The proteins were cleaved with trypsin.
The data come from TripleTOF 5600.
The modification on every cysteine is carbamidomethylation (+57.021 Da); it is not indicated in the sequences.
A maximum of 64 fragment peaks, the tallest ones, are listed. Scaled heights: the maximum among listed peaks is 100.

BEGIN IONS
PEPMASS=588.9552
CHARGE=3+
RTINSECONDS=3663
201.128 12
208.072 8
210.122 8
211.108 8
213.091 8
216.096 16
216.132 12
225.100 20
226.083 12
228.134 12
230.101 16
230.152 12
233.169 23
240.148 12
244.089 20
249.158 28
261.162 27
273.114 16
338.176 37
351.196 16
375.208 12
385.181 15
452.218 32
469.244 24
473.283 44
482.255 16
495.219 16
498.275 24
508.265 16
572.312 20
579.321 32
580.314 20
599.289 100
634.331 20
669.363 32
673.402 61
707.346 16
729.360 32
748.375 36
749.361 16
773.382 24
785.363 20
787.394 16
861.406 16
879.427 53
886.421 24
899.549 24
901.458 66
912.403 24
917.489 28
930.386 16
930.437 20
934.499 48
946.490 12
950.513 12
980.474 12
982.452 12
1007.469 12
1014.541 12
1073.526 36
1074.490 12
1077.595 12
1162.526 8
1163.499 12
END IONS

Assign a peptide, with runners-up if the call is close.
SHLNFWTMDGNTLTK (90%)

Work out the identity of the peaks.
225.100 = b2, 230.152 = y2-H2O, 338.176 = b3, 452.218 = b4, 599.289 = b5, 748.375 = y7, 785.363 = b6, 861.406 = y8-H2O, 879.427 = y8, 886.421 = b7, 980.474 = y9

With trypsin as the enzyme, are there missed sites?
No missed sites.